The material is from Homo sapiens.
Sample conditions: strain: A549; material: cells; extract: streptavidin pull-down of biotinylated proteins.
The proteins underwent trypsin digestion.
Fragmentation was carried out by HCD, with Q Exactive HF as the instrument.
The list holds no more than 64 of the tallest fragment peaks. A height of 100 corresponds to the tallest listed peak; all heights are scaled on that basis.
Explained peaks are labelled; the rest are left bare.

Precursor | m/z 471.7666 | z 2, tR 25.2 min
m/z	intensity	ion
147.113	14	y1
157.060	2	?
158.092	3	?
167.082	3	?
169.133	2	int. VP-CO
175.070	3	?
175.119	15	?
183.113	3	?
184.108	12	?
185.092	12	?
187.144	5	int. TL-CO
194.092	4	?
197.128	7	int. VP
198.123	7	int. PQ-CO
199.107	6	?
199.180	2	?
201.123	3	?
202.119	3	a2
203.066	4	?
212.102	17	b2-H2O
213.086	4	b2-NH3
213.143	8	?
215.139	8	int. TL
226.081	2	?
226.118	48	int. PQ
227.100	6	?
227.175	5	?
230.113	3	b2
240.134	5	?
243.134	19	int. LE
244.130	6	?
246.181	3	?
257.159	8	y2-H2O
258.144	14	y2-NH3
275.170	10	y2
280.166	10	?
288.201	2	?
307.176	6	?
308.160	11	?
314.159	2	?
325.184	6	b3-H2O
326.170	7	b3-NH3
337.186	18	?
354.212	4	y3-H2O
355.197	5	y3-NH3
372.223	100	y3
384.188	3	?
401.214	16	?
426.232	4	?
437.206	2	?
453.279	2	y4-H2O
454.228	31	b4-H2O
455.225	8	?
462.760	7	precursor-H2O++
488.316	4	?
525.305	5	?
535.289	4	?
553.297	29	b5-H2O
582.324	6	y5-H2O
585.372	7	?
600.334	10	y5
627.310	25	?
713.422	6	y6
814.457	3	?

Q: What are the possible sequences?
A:
* QTLEVPQK [99%]

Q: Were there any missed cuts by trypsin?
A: Zero missed sites.